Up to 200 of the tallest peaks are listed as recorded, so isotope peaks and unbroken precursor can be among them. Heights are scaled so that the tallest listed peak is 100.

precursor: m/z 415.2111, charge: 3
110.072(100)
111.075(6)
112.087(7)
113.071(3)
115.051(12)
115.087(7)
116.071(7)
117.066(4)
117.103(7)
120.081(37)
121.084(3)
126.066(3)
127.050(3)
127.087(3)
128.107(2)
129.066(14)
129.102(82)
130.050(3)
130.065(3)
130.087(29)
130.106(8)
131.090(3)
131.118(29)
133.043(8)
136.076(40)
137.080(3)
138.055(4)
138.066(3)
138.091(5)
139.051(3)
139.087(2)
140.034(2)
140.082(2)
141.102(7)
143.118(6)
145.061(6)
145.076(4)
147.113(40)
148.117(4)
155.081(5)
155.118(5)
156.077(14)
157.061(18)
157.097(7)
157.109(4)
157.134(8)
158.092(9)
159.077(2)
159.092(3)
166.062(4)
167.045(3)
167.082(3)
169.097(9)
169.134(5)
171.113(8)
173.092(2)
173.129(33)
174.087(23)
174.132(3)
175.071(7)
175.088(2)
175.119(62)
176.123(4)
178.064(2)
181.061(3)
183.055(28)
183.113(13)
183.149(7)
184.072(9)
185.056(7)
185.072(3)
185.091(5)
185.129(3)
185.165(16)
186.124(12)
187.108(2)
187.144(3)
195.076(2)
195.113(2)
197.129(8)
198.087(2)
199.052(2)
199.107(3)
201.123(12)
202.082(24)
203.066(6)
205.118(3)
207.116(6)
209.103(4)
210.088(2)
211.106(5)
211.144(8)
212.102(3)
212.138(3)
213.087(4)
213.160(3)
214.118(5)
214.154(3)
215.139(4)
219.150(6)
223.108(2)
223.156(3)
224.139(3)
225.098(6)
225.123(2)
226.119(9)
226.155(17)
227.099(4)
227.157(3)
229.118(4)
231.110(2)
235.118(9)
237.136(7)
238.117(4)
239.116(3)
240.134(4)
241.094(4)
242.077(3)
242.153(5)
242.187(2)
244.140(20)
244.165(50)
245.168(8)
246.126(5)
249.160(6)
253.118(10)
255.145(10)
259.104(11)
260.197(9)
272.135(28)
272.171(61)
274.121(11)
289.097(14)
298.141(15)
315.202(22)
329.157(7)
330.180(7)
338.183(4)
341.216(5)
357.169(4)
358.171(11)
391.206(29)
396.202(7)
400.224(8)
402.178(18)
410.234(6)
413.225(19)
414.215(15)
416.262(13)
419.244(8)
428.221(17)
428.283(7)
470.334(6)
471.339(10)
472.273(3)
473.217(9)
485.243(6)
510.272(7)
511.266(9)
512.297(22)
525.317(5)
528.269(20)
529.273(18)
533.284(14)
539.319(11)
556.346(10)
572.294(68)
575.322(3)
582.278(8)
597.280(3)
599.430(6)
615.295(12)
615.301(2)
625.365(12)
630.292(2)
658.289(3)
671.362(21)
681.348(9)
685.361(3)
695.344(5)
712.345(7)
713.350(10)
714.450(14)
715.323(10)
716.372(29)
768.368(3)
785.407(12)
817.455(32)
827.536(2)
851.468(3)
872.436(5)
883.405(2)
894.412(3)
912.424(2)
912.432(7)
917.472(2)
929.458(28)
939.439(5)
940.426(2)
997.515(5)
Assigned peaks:
- Imm-H, 110.072
- Imm-H isotope, 111.075
- Imm-R-NH3, 112.087
- Imm-Y, 136.076
- Imm-Y isotope, 137.080
- y1-H2O, 157.109
- y1-NH3, 158.092
- a2, 174.087
- y1, 175.119
- y1 isotope, 176.123
- b2-H2O, 184.072
- b2-NH3, 185.056
- b2, 202.082
- y3++, 205.118
- internal GSN-H2O, 241.094
- y2-NH3, 255.145
- internal GSN, 259.104
- y2, 272.171
- b3-NH3, 298.141
- internal GSNV, 358.171
- y4, 572.294
- y5, 671.362
- y6, 785.407
- y7, 872.436
- y8-NH3, 912.432
- y8, 929.458
Peptide candidates: {"NSIGSNVYHPR": "99%"}
Elemental formula: C53H82N18O17 | Theoretical neutral mass: 1242.6105 Da | Matched intensity: 27% | Precursor neutral mass: 1242.611 Da | Stretches of unproven order: N1-S2

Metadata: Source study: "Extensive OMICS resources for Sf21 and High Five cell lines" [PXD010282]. Species in the dataset: Spodoptera frugiperda and Trichoplusia ni. The sample: strain: Sf21; material: cells; extract: tryptic peptides, high pH reversed-phase prefractionated; method: MaxQuant Andromeda peak list, HCD FTMS. Protease used: trypsin. Peaks come from MaxQuant's processed lists, in which most multiply charged fragments are given as 1+.